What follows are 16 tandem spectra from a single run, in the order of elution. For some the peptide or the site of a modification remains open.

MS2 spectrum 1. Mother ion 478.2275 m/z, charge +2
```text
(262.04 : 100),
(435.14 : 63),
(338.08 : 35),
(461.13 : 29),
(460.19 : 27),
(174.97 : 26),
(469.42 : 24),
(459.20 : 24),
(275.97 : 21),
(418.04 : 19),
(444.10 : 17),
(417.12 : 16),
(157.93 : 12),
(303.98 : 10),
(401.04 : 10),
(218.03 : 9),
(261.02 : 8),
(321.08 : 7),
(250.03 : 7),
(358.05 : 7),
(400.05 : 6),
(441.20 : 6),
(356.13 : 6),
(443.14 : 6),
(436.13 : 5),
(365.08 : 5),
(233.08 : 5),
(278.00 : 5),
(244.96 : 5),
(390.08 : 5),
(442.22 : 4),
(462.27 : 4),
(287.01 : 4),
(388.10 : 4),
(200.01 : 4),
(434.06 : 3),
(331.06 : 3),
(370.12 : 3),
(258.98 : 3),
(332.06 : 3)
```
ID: no peptide assigned
Precursor neutral mass: 954.440 Da

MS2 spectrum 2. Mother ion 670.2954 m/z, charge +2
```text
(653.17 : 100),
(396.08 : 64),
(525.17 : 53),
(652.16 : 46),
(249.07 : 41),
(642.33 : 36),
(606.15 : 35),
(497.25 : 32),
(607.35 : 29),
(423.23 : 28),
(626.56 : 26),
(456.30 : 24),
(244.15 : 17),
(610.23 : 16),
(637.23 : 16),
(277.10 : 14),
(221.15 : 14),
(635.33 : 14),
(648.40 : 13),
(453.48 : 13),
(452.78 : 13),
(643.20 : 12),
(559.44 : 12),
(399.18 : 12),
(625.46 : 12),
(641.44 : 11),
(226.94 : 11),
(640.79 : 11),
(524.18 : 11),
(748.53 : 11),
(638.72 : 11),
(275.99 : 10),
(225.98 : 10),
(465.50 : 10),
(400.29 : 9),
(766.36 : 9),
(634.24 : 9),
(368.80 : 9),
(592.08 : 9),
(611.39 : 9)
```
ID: no reliable match
Precursor neutral mass: 1338.576 Da

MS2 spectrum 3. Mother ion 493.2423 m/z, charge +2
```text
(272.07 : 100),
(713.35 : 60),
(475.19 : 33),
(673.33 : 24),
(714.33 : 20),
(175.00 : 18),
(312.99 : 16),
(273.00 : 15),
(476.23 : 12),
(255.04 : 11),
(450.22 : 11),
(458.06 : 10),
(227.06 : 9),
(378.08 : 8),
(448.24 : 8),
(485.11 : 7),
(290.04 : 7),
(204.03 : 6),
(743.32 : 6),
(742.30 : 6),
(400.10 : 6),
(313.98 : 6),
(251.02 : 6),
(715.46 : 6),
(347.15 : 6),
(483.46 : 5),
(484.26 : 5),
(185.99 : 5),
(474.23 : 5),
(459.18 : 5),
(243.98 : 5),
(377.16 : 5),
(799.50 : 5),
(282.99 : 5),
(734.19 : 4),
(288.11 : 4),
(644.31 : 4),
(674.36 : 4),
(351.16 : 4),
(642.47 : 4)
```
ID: unassigned
Precursor neutral mass: 984.470 Da

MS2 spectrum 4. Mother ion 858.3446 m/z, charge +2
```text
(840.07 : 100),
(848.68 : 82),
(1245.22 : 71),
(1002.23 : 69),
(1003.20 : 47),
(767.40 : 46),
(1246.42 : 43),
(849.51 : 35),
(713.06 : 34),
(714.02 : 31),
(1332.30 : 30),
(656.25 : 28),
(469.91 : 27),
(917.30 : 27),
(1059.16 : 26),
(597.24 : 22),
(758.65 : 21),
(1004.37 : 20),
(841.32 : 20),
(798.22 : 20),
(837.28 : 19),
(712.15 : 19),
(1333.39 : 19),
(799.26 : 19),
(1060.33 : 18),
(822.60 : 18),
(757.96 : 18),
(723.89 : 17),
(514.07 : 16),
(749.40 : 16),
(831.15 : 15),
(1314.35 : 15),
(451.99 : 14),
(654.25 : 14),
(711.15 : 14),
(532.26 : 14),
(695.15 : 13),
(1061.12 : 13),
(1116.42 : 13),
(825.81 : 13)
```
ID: not identified
Precursor neutral mass: 1714.675 Da

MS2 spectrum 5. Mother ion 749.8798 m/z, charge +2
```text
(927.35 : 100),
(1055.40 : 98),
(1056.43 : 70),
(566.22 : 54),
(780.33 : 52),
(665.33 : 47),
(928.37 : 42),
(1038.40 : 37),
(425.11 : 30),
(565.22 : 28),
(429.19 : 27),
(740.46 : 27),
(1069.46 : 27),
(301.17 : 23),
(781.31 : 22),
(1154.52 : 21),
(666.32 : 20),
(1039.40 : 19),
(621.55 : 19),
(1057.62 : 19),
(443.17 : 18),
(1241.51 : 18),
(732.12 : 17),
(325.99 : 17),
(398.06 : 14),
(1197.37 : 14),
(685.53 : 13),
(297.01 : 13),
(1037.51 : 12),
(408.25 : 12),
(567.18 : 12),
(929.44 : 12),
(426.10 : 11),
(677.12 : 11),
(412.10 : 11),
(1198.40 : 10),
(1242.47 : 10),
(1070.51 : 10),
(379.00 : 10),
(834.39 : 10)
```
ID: not identified
Precursor neutral mass: 1497.745 Da

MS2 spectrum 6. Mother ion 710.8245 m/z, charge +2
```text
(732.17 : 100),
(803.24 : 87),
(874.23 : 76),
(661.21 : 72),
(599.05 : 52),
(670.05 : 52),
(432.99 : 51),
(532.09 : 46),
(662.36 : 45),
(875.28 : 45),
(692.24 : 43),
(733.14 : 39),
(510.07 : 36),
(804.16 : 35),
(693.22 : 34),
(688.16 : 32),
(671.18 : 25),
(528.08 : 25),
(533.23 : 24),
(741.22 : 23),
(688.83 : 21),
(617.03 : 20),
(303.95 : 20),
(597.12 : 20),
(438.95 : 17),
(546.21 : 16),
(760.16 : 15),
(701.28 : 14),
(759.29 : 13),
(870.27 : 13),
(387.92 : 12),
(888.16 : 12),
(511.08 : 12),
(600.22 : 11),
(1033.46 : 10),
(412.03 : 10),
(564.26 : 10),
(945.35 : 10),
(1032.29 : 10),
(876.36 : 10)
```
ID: no confident match
Precursor neutral mass: 1419.634 Da

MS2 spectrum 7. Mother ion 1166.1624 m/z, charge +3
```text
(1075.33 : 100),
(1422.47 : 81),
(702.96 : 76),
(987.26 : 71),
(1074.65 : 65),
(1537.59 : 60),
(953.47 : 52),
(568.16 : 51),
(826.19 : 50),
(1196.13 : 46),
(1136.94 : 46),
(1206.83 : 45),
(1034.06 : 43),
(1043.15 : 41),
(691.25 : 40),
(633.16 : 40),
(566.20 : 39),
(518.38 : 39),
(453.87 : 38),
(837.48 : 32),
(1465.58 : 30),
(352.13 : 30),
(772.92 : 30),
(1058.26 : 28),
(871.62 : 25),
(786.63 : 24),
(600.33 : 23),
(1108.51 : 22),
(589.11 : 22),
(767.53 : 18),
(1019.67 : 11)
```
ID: no reliable match
Precursor neutral mass: 3495.465 Da

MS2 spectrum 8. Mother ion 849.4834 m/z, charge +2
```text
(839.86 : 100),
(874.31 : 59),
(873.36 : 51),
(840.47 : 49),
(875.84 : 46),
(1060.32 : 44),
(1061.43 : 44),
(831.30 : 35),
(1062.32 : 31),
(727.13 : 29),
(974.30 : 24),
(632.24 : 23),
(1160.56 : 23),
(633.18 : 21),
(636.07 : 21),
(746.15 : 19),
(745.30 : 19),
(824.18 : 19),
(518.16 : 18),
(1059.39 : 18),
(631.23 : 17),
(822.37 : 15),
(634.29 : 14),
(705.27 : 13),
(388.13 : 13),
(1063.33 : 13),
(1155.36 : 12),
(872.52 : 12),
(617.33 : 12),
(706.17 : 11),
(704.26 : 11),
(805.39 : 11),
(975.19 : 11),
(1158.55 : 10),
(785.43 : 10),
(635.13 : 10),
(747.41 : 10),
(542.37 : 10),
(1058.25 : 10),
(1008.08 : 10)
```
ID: no reliable match
Precursor neutral mass: 1696.952 Da

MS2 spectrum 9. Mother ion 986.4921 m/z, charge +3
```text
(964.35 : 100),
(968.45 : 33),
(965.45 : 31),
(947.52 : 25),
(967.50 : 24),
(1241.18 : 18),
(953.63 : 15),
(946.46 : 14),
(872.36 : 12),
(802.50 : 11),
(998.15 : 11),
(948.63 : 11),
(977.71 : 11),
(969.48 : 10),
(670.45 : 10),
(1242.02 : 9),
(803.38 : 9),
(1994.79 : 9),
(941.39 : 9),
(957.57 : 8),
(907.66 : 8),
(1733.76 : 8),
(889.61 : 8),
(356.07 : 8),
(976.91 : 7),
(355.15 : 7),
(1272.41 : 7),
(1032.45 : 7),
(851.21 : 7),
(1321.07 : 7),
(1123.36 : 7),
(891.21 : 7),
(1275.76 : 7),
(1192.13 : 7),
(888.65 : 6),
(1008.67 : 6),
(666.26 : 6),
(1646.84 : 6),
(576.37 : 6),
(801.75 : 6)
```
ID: unknown
Precursor neutral mass: 2956.454 Da

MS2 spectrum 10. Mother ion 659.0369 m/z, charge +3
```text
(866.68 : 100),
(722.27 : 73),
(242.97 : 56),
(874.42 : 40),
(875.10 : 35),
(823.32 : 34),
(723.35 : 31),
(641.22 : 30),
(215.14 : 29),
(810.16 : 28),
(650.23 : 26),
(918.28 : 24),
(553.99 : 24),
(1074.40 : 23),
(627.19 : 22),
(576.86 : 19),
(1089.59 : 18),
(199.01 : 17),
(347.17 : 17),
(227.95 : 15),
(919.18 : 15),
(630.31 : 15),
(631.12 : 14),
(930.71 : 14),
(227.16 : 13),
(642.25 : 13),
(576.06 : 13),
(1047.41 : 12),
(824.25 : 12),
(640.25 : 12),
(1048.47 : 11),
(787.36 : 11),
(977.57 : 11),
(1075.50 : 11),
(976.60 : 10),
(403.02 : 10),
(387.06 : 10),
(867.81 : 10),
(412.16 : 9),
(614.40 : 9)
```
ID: no confident match
Precursor neutral mass: 1974.089 Da

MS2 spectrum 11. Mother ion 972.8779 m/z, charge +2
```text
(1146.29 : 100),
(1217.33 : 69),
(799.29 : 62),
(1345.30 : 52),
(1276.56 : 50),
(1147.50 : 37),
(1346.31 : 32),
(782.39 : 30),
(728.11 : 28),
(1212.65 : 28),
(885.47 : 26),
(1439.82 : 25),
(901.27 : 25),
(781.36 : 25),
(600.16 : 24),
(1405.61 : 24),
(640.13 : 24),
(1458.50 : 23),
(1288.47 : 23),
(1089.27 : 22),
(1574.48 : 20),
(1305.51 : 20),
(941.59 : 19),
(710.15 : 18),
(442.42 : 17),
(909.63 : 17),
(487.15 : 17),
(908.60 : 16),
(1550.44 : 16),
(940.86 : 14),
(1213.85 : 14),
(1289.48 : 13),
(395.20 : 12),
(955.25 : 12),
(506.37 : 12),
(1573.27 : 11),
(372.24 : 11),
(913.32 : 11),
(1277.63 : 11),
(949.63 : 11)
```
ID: NDAADLGAAGGM(ox)GGMGGMGGMM
ID confidence: 0.65
Not ruled out: NDAADLGAAGGMGGM(ox)GGMGGMM [0.20]; NDAADLGAAGGMGGMGGM(ox)GGMM [0.10]
Precursor neutral mass: 1943.741 Da
Annotation, taking the likeliest candidate: y(13)+ 1146.29, y(14)+ 1217.33, b(9)+ 799.29, y(16)+ 1345.30, y(16)+ M+1 1346.31, b(9)-NH3+ 782.39, b(8)+ 728.11, b(9)-H2O+ 781.36, b(6)+ 600.16, y(7)+ or b(7)-NH3+ 640.13, y(17)+ 1458.50, y(15)+ 1288.47, y(12)+ 1089.27, b(15)+ 1305.51, b(8)-H2O+ 710.15, b(5)+ 487.15, b(18)+ 1550.44, y(15)+ M+1 1289.48, y(4)+ 395.20, b(4)+ 372.24, b(11)+ 913.32

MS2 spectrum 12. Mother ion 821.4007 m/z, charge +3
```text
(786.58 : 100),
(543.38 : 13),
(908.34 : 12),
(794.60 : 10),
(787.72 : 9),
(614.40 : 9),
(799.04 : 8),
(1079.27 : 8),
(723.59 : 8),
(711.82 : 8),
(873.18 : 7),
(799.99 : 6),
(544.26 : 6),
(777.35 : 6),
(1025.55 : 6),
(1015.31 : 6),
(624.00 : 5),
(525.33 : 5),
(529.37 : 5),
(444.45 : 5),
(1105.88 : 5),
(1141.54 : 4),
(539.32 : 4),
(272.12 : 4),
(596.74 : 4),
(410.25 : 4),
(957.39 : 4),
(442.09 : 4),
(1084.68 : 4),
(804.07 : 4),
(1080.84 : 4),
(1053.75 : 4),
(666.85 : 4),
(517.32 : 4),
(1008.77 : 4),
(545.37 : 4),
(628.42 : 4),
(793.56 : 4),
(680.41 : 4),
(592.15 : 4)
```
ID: KQC(cam)ANLETAIADAEQRGDC(cam)ALK
ID confidence: 0.55
Not ruled out: other [0.45]
Precursor neutral mass: 2461.180 Da
Annotation: y(13)++ 723.59, y(7)++ 410.25

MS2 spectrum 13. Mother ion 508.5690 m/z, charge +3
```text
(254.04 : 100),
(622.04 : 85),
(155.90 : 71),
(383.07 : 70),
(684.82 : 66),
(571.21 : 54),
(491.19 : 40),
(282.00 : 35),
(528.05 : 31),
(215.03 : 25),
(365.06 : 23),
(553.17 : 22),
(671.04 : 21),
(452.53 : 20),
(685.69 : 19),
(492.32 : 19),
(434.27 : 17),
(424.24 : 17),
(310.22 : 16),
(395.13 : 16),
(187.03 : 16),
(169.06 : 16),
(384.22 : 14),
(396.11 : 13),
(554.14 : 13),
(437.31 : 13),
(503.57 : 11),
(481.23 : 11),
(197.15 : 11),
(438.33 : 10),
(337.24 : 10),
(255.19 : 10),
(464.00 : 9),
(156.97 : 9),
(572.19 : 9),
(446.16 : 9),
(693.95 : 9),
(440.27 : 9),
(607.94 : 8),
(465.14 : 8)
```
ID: no peptide assigned
Precursor neutral mass: 1522.685 Da

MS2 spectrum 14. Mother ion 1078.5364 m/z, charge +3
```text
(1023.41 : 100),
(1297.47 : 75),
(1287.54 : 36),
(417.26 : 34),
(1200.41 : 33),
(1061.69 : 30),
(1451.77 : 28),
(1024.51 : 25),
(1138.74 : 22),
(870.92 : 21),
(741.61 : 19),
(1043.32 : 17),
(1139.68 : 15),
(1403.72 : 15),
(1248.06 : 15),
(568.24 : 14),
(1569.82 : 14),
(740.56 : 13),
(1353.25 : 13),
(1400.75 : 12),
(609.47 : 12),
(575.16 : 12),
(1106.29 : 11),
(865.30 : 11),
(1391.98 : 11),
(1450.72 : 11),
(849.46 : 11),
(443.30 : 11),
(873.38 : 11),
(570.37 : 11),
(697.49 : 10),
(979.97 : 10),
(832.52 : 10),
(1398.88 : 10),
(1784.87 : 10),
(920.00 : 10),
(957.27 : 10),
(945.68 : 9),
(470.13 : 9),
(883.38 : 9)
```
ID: no reliable match
Precursor neutral mass: 3232.587 Da

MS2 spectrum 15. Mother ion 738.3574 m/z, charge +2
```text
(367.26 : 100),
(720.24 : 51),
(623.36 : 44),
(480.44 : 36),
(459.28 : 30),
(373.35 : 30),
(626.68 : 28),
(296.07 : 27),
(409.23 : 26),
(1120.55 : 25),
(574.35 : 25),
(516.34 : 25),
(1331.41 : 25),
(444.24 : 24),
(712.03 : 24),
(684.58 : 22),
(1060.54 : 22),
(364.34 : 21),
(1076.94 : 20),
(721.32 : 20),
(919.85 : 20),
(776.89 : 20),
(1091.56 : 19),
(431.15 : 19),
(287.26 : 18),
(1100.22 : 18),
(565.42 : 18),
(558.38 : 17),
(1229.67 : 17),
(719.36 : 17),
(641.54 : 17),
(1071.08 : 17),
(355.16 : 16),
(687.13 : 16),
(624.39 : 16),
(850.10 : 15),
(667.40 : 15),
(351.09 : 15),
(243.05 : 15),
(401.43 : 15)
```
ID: unassigned
Precursor neutral mass: 1474.700 Da

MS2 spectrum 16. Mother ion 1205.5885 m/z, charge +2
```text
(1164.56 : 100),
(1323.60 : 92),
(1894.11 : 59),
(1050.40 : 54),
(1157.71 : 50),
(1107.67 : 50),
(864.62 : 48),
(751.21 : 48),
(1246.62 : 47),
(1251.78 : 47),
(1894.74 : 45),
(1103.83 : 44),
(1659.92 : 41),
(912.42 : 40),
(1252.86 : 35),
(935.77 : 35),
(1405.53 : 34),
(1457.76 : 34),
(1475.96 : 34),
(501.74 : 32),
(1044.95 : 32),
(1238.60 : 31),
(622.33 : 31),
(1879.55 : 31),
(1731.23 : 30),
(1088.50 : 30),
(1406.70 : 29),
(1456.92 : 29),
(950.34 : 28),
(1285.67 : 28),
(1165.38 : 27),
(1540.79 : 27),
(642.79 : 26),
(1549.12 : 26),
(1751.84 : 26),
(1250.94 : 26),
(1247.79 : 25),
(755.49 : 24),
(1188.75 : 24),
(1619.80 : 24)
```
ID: EAM(ox)VASDAALLASGTAALEC(cam)MLAK
ID confidence: 0.90
Molecular formula: C100H172N26O36S3
Precursor error: +1.4 ppm
Precursor neutral mass: 2409.162 Da
Annotation: y(11)+ 1164.56, y(10)+ 1107.67, y(7)+ 864.62, y(6)+ 751.21, b(13)+ 1246.62, y(12)+ 1251.78, b(18)+ 1659.92, y(12)+ M+1 1252.86, y(8)+ 935.77, b(16)-H2O+ 1457.76, b(16)+ 1475.96, y(5)+ 622.33, b(11)+ 1088.50, b(14)-H2O+ 1285.67, y(11)+ M+1 1165.38, y(15)+ 1549.12, b(13)+ M+1 1247.79, y(16)+ 1619.80

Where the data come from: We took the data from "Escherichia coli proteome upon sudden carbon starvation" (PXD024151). The material is from Escherichia coli. Sample conditions: material: cells. Protease used: trypsin. These are CID spectra acquired on LTQ Orbitrap Elite. Expect fragment mass errors of up to 0.5 m/z.